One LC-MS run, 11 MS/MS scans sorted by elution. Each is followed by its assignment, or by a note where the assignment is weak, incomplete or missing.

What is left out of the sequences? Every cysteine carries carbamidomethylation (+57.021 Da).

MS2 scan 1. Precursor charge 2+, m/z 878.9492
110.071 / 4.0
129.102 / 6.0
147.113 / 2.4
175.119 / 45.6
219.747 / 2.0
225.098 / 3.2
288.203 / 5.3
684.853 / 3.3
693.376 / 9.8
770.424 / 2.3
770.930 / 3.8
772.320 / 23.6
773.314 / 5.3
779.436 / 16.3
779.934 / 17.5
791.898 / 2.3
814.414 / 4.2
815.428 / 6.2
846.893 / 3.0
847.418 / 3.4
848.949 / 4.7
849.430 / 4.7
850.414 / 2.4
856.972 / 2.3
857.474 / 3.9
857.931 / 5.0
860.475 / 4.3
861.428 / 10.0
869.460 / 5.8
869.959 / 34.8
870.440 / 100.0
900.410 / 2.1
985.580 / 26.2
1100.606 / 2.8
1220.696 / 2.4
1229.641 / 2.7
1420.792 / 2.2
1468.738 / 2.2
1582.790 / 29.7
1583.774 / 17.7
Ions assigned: y1 at 175.12, y9 at 857.47, y10 at 985.58, y11 at 1100.61, y12 at 1229.64, y13^2+ at 693.38, b7 at 772.32, b8 at 900.41, b14^2+ at 684.85, b16 at 1582.79, b16^2+ at 791.90, b3-18 at 225.10, prec-18^2+ at 869.96, prec-17^2+ at 870.44
Putative peptide: NGAEREDKAAAAALVDR - probable
Mods: none

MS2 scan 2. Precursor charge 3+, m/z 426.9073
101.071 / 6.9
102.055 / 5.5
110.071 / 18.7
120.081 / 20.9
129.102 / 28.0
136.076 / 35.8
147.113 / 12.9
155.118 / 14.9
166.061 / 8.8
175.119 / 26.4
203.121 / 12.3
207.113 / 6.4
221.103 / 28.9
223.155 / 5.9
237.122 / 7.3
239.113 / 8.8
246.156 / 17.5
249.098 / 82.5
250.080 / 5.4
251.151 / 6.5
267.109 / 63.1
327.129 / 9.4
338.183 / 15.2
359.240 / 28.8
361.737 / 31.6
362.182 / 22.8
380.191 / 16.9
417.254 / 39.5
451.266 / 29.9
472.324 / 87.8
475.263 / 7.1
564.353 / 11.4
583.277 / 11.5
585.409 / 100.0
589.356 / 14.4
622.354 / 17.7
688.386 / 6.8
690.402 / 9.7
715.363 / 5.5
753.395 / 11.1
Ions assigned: y1 at 175.12, y2 at 338.18, y3 at 451.27, y4 at 564.35, b6 at 715.36, imm Q at 101.07, imm E at 102.06, imm Y at 136.08
Putative peptide: KVEEQTLIYR - probable
Mods: none
Probable co-eluting peptide: EHILLAR (2+, m/z 426.26): y2 at 246.16, b2 at 267.11, y3 at 359.24, b3 at 380.19, y4 at 472.32, y5 at 585.41

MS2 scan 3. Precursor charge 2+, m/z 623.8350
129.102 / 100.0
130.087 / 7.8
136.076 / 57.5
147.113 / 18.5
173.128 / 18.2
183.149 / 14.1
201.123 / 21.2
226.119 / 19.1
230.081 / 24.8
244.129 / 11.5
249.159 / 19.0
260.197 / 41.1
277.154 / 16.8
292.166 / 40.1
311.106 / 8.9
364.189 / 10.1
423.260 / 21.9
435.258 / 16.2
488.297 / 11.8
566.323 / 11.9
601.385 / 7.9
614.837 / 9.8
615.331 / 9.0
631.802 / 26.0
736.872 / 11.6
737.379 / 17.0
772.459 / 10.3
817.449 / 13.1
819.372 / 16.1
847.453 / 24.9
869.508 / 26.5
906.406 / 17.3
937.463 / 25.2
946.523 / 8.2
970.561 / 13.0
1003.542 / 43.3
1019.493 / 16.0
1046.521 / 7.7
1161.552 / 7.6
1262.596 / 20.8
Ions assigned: y1 at 147.11, y2 at 260.20, y8 at 847.45, y9 at 946.52, y10 at 1003.54, y11^2+ at 566.32, b2 at 244.13, y1-18 at 129.10, y1-17 at 130.09, b2-18 at 226.12
Putative peptide: DKGVNDLSSALK - secure
Mods: none
Probable co-eluting peptide: LSAAGRGEYNPITDNDSELGKQR (4+, m/z 623.56): b2 at 201.12, y4 at 488.30, y7 at 817.45, b10 at 1019.49, y9 at 1046.52, y10 at 1161.55, y11 at 1262.60

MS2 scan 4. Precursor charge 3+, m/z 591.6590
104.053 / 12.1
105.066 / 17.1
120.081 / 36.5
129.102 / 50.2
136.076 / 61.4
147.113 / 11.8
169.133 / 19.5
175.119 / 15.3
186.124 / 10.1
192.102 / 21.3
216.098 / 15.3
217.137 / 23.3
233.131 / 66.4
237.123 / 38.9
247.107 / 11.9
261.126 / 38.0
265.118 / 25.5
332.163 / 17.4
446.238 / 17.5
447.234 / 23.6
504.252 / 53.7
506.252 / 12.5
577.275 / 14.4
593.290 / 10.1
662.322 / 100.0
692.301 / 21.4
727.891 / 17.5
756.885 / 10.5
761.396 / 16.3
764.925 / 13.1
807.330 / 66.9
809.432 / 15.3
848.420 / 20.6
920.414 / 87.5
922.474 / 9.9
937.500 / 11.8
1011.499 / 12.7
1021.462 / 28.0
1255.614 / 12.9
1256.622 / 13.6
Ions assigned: y1 at 175.12, y4 at 446.24, y13^2+ at 764.93, a2 at 217.14, imm M at 104.05
Putative peptide: MLEKLNVEEIKPSSR - uncertain
Probable co-eluting peptide: M[Oxidation]LAGKPYFSVASGGGTGR (3+, m/z 591.30): b2 at 261.13, b3 at 332.16, y5 at 447.23, y6 at 504.25, y8 at 662.32, y9 at 761.40, y10 at 848.42, b9 at 1011.50, y13 at 1255.61

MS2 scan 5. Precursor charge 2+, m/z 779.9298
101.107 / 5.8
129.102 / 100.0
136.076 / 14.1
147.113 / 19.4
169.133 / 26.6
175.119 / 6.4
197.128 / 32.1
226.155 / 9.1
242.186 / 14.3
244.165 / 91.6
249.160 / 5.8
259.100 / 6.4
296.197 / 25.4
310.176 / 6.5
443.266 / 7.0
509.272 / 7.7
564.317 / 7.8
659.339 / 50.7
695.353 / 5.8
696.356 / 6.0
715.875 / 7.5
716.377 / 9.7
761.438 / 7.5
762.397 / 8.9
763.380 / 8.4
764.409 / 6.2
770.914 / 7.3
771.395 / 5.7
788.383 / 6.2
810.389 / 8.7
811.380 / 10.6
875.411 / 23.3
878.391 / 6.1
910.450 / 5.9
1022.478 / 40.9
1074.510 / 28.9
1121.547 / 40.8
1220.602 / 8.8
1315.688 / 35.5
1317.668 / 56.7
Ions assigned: y1 at 147.11, y2 at 244.17, y7 at 788.38, y8 at 875.41, y9 at 1022.48, y10 at 1121.55, y12 at 1317.67, y12^2+ at 659.34, y13^2+ at 715.88, b2 at 242.19, b12 at 1315.69, y1-18 at 129.10, y2-18 at 226.16, a1 at 101.11, int PV-28 at 169.13, int PV at 197.13, int PVV at 296.20, int PVVF at 443.27, y13^2+ isotope at 716.38
Putative peptide: KLPVVFSTEQADPK - secure
Mods: none

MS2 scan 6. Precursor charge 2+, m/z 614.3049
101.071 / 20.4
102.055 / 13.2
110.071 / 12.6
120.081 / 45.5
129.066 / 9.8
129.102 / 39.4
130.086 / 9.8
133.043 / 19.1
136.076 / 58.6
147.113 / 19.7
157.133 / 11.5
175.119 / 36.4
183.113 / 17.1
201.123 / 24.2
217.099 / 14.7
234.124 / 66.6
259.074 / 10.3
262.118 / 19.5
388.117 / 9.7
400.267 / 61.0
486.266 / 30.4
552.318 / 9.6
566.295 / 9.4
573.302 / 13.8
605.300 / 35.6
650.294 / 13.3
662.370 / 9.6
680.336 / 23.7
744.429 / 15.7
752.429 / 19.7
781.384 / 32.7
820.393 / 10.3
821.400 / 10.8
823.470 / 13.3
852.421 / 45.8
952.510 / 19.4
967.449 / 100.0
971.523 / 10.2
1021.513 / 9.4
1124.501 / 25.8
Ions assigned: y1 at 175.12, y4 at 552.32, y6 at 752.43, y7 at 823.47, y8 at 952.51, b2-17 at 259.07, b3-17 at 388.12, a1 at 101.07, prec-18^2+ at 605.30, imm E at 102.06, imm Y at 136.08
Putative peptide: QM[Oxidation]EASLYTLR - secure
Mods: oxidation on M2
Probable co-eluting peptide: NFDATNYIDR (2+, m/z 614.78): b2 at 262.12, y4 at 566.30, y5 at 680.34, y6 at 781.38, y7 at 852.42, y8 at 967.45

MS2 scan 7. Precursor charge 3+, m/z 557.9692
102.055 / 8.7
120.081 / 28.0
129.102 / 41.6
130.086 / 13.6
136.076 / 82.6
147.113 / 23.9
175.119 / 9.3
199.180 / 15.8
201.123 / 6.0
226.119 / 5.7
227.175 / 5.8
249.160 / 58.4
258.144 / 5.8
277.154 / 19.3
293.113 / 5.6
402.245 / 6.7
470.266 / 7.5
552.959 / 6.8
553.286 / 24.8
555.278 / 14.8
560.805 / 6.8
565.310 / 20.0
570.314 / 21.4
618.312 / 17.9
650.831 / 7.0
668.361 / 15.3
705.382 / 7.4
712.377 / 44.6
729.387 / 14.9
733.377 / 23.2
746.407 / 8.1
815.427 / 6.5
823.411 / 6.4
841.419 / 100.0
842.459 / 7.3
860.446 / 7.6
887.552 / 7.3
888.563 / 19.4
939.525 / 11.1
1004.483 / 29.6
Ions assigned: y1 at 147.11, y7 at 729.39, y9 at 939.53, y9^2+ at 470.27, b4 at 570.31, b5 at 733.38, y1-18 at 129.10, y1-17 at 130.09, y2-17 at 201.12, b4-17 at 553.29, a5 at 705.38, imm Y at 136.08
Putative peptide: RNWLYPLTQNPAAK - probable
Mods: none

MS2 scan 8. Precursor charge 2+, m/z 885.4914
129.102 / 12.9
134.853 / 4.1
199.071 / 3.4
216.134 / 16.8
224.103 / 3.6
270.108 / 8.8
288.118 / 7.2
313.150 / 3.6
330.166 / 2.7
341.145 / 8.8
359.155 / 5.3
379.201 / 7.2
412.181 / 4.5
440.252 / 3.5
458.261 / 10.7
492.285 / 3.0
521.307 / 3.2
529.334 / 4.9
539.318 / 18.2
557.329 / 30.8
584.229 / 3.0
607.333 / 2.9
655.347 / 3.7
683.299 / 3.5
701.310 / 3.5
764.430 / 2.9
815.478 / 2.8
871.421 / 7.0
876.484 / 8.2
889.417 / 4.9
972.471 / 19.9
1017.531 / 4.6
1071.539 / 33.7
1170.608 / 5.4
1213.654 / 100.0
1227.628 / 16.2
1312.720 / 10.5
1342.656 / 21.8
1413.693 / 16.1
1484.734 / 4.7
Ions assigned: y8 at 815.48, y10 at 1017.53, y12 at 1213.65, y12^2+ at 607.33, y13 at 1312.72, y15^2+ at 764.43, b3 at 330.17, b4 at 458.26, b5 at 557.33, b4-18 at 440.25, b5-18 at 539.32, a5 at 529.33, prec-18^2+ at 876.48, int SK at 216.13
Putative peptide: ELSKVPVSDVTQALAGR - probable
Mods: none
Probable co-eluting peptide: ESAAADGVVTSEYITMK (2+, m/z 886.43): b3 at 288.12, b4 at 359.16, y3 at 379.20, y4 at 492.29, y5 at 655.35, b8 at 701.31, y7 at 871.42, y8 at 972.47, y9 at 1071.54, y10 at 1170.61, y11 at 1227.63, y12 at 1342.66, y13 at 1413.69, y14 at 1484.73

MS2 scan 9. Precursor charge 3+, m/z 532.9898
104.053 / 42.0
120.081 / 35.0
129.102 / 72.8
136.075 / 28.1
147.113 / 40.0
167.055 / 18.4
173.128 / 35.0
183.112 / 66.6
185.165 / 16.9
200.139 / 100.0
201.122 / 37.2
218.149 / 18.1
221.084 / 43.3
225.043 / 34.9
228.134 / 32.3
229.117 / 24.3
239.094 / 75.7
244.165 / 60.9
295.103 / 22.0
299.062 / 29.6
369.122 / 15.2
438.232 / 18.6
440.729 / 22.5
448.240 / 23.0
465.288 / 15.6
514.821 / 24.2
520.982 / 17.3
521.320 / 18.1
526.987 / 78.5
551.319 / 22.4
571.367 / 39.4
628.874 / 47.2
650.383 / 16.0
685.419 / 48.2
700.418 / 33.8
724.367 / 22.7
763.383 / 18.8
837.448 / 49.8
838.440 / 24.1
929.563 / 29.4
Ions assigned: y1 at 147.11, y2 at 244.17, y6 at 700.42, y8 at 929.56, y8^2+ at 465.29, y9^2+ at 514.82, y10^2+ at 571.37, y11^2+ at 628.87, y12^2+ at 685.42, b2 at 228.13, y1-18 at 129.10, b4-18 at 438.23, b5-18 at 551.32, b6-18 at 650.38, a2 at 200.14, prec-18^3+ at 526.99, int VT-28 at 173.13, int VT-18 at 183.11, int VT at 201.12, int LD at 229.12
Putative peptide: QVLDIVTKELLTPK - secure
Mods: none

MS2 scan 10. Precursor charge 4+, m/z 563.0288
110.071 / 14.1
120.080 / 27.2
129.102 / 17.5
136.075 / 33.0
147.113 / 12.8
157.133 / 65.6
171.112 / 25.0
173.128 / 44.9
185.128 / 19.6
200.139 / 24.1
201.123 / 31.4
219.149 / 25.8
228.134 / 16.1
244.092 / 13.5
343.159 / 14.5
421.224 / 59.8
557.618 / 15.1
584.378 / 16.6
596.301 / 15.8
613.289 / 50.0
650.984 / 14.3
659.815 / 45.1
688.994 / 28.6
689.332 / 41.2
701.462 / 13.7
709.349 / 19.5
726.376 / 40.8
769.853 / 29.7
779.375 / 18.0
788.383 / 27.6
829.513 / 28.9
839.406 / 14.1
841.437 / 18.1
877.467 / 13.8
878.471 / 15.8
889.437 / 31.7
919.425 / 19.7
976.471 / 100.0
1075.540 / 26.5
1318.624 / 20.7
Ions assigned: y13^2+ at 769.85, y16^2+ at 919.43, y16^3+ at 613.29, y17^3+ at 650.98, y18^3+ at 688.99, b2 at 185.13, a2 at 157.13, int NLD at 343.16, imm H at 110.07, y18^3+ isotope at 689.33
Putative peptide: ALNLDAIHDTVHEMAKDEAR - uncertain
Probable co-eluting peptide: IGTVGDAVSYIEEHAK (3+, m/z 563.62): y1 at 147.11, b2 at 171.11, y6 at 726.38, y7 at 889.44, y8 at 976.47, y9 at 1075.54, y12 at 1318.62

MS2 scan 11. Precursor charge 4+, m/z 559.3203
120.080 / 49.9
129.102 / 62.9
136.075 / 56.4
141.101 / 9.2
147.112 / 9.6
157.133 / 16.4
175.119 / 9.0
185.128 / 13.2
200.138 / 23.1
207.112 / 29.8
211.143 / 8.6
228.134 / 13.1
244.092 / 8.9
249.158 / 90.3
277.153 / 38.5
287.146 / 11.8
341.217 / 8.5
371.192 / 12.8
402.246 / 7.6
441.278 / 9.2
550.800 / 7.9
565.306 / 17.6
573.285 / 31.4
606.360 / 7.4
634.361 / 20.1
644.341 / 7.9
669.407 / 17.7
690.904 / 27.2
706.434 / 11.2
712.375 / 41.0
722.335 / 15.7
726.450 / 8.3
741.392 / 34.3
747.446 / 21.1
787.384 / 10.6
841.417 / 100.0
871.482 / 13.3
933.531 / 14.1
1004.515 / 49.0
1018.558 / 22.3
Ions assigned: y1 at 147.11, y5 at 573.29, y5^2+ at 287.15, y7^2+ at 371.19, b11^2+ at 634.36, b12^2+ at 690.90, b13^2+ at 747.45, y1-18 at 129.10
Putative peptide: M[Oxidation]NIKPLADRVLILPAPAEEK - probable
Mods: oxidation on M1

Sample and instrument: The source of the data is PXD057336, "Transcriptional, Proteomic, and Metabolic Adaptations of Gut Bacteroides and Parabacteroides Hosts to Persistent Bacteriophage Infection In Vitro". The digestion used trypsin. The peptide ions were fragmented by HCD; the mass spectrometer was Orbitrap Exploris 480.